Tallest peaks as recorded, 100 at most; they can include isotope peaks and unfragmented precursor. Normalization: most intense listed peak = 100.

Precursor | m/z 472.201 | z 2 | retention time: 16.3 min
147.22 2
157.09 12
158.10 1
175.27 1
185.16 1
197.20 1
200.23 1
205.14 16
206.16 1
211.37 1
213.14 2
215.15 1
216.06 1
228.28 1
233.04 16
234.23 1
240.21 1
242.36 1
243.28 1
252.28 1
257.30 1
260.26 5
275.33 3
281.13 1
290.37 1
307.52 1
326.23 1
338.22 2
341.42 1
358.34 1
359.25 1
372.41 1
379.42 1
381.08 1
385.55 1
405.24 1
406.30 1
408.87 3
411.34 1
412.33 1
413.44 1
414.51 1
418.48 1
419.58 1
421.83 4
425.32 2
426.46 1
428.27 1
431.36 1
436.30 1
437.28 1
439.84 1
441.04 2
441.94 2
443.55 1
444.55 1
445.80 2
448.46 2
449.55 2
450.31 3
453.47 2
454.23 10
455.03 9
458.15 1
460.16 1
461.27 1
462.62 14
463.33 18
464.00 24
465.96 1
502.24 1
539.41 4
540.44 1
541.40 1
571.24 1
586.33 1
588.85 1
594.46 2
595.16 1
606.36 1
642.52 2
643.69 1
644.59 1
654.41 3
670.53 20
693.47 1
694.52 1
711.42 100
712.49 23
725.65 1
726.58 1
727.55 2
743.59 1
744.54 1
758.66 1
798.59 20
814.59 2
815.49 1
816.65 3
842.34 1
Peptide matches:
1. TMGDNSYR [99%]
Modifications: none
Molecular formula: C37H58N12O15S
Precursor neutral mass: 942.387 Da
Residues whose order the peaks leave open: S6-R8
Assigned peaks: a2 = 205.14; b2 = 233.04; y7++ = 421.83; y3 = 425.32; precursor-H2O++ = 463.33; y4 = 539.41; y4 M+1 = 540.44; y5 = 654.41; y6 = 711.42; y6 M+1 = 712.49

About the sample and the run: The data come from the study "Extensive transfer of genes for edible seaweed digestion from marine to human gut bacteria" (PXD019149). The sample was obtained from Bacteroides thetaiotaomicron. The sample: strain: 3731. The peptides come from proteins digested with trypsin. Recorded with CID fragmentation (instrument: LTQ Orbitrap Classic). Fragment tolerance: 0.5 m/z.